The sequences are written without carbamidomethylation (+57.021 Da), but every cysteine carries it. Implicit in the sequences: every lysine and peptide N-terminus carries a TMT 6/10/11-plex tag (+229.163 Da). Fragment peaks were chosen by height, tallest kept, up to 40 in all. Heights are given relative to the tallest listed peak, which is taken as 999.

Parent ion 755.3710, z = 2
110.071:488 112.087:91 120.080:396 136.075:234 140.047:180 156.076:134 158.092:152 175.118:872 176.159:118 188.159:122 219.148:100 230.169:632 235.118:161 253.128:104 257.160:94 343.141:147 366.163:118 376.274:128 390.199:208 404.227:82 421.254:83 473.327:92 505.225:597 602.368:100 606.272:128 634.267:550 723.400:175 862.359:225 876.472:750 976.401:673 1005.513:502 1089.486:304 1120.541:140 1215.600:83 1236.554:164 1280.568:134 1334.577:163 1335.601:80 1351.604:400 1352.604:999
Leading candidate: CDEPMNIFVR
Assignment confidence: 0.99
Also possible: nothing close
Modified residues: only the fixed ones
Molecular formula: C62[13C]4H105N16[15N]O19S2
Calculated monoisotopic mass: 1508.7319 Da
Precursor error: -2.9 ppm
Matched intensity: 62%
Cleavages seen: 8 of 9
Taxon: Nematostella vectensis
Precursor neutral mass: 1508.727 Da
Fragment ions:
m/z 112.09: Imm-R-NH3
m/z 120.08: Imm-F
m/z 158.09: y1-NH3
m/z 175.12: y1
m/z 230.17: intact tag
m/z 257.16: y2-NH3
m/z 343.14: int PMN
m/z 390.20: b1
m/z 404.23: y3-NH3
m/z 421.25: y3
m/z 505.23: b2
m/z 606.27: a3
m/z 634.27: b3
m/z 862.36: b5
m/z 876.47: y7
m/z 976.40: b6
m/z 1005.51: y8
m/z 1089.49: b7
m/z 1120.54: y9
m/z 1236.55: b8

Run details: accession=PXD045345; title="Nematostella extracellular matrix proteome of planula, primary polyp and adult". The sample is from Nematostella vectensis. Experimental condition: material: decellularized mesoglea (extracellular matrix). Digestion of the proteins employed trypsin. The spectra were recorded on Q Exactive.